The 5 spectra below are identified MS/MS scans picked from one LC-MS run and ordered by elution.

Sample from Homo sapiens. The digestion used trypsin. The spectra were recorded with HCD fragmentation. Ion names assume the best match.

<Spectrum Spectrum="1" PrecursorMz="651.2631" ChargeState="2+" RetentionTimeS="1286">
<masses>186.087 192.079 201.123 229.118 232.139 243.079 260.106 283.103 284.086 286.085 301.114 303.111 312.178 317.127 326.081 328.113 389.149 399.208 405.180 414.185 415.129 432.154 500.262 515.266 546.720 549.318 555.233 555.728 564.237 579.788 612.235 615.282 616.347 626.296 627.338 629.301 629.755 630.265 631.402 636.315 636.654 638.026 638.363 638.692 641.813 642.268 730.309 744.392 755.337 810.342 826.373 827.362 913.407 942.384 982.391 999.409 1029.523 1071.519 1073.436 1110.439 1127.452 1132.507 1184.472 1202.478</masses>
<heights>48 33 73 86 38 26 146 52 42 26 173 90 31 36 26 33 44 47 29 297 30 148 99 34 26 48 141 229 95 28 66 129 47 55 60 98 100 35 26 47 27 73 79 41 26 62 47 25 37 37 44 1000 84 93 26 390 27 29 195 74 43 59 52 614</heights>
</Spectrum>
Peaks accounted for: internal-QG = 186.087, b2-NH3 = 286.085, internal-QGD = 301.114, b2 = 303.111, y2 = 312.178, internal-DPD = 328.113, y3 = 399.208, y7-H2O++ = 405.180, y7++ = 414.185, y10-H2O++ = 555.233, y10-NH3++ = 555.728, y10++ = 564.237, y5 = 615.282, y6 = 730.309, y7-NH3 = 810.342, y7 = 827.362, y8 = 942.384, y9-NH3 = 982.391, y9 = 999.409, y10-NH3 = 1110.439
Proposed peptide: (carb)-MQGDPDDTSHR, very strong, 99%
Formula: C49H76N18O22S
Theoretical neutral mass: 1300.5102 Da
Precursor error: +1.1 ppm
Measured neutral mass: 1300.512 Da

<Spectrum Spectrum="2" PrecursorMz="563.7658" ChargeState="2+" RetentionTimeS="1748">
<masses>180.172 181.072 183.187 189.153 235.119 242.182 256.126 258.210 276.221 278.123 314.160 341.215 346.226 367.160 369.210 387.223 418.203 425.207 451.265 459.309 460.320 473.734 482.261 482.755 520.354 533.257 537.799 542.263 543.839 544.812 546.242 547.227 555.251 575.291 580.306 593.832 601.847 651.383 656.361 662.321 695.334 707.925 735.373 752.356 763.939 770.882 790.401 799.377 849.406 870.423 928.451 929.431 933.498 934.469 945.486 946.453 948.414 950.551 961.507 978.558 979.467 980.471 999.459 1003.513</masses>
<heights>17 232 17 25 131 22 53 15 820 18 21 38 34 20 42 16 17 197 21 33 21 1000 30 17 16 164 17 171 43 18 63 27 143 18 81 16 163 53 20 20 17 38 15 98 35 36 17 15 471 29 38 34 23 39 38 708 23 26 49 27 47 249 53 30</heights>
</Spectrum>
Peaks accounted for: b1 = 181.072, b2 = 278.123, internal-PPGD = 367.160, y7++ = 425.207, y3 = 451.265, y8++ = 473.734, b5 = 547.227, p-NH3++ = 555.251, y4 = 580.306, y5 = 695.334, y6 = 752.356, y7 = 849.406, y8-H2O = 928.451, y8-NH3 = 929.431, y8 = 946.453
Proposed peptide: (carb)-HPPGDEIYR, very strong, 99%
Formula: C49H71N15O16
Theoretical neutral mass: 1125.5203 Da
Precursor error: -2.9 ppm
Measured neutral mass: 1125.517 Da

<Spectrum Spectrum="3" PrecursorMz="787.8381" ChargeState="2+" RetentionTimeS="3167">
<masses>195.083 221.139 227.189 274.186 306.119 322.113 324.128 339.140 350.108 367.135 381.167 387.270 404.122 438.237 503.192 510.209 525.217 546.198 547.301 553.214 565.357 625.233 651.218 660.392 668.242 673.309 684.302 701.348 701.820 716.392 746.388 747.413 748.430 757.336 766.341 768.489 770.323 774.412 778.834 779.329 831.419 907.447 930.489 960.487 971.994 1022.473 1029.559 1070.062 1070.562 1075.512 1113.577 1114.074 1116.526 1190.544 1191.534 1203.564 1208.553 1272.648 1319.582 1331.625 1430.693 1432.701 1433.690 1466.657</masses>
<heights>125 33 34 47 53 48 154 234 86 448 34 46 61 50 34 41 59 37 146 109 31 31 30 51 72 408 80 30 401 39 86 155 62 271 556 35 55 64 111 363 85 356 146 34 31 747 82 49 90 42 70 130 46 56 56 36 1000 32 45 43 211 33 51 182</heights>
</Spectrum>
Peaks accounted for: y2 = 274.186, a3 = 339.140, b3 = 367.135, internal-GHW = 381.167, y3 = 387.270, a4 = 525.217, y4 = 547.301, b4 = 553.214, b5 = 668.242, y10++ = 673.309, y11++ = 701.820, y6 = 747.413, p-H2O++ = 778.834, p-NH3++ = 779.329, y7 = 907.447, y8 = 1022.473, y9-H2O = 1190.544, y9-NH3 = 1191.534, y9 = 1208.553
Proposed peptide: (carb)-EGHWDC(cam)SIC(cam)LVR, strong, 90%
Formula: C65H99N21O21S2
Theoretical neutral mass: 1573.6766 Da
Precursor error: -9.5 ppm
Measured neutral mass: 1573.662 Da

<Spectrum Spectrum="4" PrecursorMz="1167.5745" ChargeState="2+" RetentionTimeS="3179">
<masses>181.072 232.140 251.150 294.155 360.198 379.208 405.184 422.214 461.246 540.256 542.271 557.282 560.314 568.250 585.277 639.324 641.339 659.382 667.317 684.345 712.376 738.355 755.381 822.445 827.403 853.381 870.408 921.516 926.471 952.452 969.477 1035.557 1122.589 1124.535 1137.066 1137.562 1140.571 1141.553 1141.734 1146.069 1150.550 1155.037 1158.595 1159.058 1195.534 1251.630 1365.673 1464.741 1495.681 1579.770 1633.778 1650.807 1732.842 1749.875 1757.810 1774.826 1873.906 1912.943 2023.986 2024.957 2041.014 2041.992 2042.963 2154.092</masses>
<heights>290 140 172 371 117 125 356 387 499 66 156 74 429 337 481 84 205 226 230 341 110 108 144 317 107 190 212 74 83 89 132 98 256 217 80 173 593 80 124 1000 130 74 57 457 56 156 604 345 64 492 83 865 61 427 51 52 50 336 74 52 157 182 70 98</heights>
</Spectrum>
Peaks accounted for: b1 = 181.072, y2 = 232.140, b2 = 294.155, y3 = 360.198, b3-NH3 = 405.184, b3 = 422.214, y4 = 461.246, a4 = 557.282, y5 = 560.314, b4-NH3 = 568.250, b4 = 585.277, y6 = 659.382, b5-NH3 = 667.317, b5 = 684.345, b6-NH3 = 738.355, b6 = 755.381, y7 = 822.445, b7-NH3 = 853.381, b7 = 870.408, y8 = 921.516, b8-NH3 = 952.452, b8 = 969.477, y9 = 1035.557, y10 = 1122.589, p-NH3++ = 1159.058, b10-NH3 = 1195.534, y11 = 1251.630, y12 = 1365.673, y13 = 1464.741, b13-NH3 = 1495.681, y14 = 1579.770, y15-NH3 = 1633.778, y15 = 1650.807, y16-NH3 = 1732.842, y16 = 1749.875, b15-NH3 = 1757.810, b15 = 1774.826, b16 = 1873.906, y17 = 1912.943, y19 = 2154.092
Proposed peptide: (carb)-HLQYVADVNESNVYVVTQGR, very strong, 99%
Formula: C101H156N30O34
Theoretical neutral mass: 2333.1400 Da
Precursor error: -2.4 ppm
Measured neutral mass: 2333.134 Da

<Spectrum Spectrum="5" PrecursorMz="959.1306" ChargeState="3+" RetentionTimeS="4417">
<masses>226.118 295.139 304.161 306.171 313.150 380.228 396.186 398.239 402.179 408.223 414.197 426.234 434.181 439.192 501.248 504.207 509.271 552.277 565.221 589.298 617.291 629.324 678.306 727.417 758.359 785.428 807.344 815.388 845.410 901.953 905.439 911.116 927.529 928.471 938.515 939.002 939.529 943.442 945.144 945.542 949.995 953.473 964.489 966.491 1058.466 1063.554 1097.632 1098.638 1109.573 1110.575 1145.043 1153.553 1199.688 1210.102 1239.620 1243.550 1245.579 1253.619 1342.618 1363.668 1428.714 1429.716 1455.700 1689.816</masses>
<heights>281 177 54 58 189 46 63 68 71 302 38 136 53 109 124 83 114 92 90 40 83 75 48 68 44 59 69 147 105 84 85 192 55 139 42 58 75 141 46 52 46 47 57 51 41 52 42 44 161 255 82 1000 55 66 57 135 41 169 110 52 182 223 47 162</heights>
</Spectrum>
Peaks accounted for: internal-PQS-H2O = 295.139, internal-PQS = 313.150, internal-LVNA = 398.239, internal-PQSI = 426.234, b4-H2O = 439.192, internal-PYQD = 504.207, b5-H2O = 552.277, internal-PYQDL = 617.291, y5 = 758.359, y14++ = 845.410, y15++ = 901.953, y23+++ = 911.116, y7 = 943.442, y8 = 1058.466, y19-NH3++ = 1145.043, y19++ = 1153.553, y20++ = 1210.102, y10 = 1243.550, y21++ = 1253.619, y11 = 1342.618, y12 = 1455.700, y14 = 1689.816
Proposed peptide: (carb)-TPQSIPYQDLPHLVNADGQYLFC(cam)R, strong, 90%
Formula: C128H191N35O39S
Theoretical neutral mass: 2874.3759 Da
Precursor error: -2.1 ppm
Measured neutral mass: 2874.370 Da